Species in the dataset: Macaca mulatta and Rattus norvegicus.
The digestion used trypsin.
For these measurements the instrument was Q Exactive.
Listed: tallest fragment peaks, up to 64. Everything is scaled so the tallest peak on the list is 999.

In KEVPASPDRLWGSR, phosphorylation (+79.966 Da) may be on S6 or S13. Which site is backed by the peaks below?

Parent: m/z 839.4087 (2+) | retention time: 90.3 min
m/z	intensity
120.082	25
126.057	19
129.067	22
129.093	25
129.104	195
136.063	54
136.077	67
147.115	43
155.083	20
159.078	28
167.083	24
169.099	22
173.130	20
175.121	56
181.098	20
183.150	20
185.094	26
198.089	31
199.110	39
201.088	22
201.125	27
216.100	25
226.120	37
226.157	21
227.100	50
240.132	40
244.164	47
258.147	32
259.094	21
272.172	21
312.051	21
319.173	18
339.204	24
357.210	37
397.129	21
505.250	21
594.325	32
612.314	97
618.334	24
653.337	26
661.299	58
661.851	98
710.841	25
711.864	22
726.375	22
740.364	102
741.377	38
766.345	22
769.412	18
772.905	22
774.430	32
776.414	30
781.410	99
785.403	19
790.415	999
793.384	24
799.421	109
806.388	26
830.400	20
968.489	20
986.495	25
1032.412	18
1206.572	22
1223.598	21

The modified site is S6, giving KEVPAS[Phospho]PDRLWGSR. Take y4 at 505.250, y5 at 618.334 and y6 at 774.430: this evidence fits S6 and not S13.

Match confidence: 99%
Ions assigned: y1 = 175.121, b2-H2O = 240.132, b2 = 258.147, y3 = 319.173, b3-H2O = 339.204, b3 = 357.210, y4 = 505.250, b6-H3PO4 = 594.325, y11-H3PO4 2+ = 612.314, y5 = 618.334, y11 2+ = 661.299, y12-H3PO4 2+ = 661.851, y12 2+ = 710.841, y13-H3PO4 2+ = 726.375, y13-H2O 2+ = 766.345, y6 = 774.430, prec-H3PO4 2+ = 790.415, b8-H3PO4 = 806.388, prec-H2O 2+ = 830.400, y8-H2O = 968.489